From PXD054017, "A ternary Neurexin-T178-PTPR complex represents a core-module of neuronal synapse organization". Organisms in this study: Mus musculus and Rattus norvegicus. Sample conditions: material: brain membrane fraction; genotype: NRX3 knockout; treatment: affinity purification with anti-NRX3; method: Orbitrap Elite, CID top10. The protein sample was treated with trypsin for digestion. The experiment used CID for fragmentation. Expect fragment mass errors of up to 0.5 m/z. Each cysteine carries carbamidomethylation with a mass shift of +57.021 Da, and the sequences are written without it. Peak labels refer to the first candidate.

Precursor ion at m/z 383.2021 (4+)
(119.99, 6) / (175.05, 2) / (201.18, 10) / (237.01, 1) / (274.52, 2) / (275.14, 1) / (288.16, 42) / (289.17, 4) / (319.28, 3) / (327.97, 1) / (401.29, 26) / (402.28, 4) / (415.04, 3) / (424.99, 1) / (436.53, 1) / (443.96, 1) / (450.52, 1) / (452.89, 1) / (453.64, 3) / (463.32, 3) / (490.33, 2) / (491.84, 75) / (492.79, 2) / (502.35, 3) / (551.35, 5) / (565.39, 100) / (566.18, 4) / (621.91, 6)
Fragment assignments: y1 = 175.05 | y2 = 288.16 | y3 = 401.29 | y3(2+) = 201.18 | b9(2+) = 463.32 | b10(2+) = 491.84 | b11(2+) = 565.39 | b12(2+) = 621.91 | F immonium = 119.99 | y3 13C = 402.28
Proposed sequence: AWHHHGAAGGFLLR
Posterior probability: 0.99
Mods: none
Monoisotopic mass: 1528.7800 Da
Precursor error: -0.5 ppm
Share of listed intensity explained: 87%
Cleavages seen: 5 of 13
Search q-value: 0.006
Residues whose order the peaks leave open: A1-G9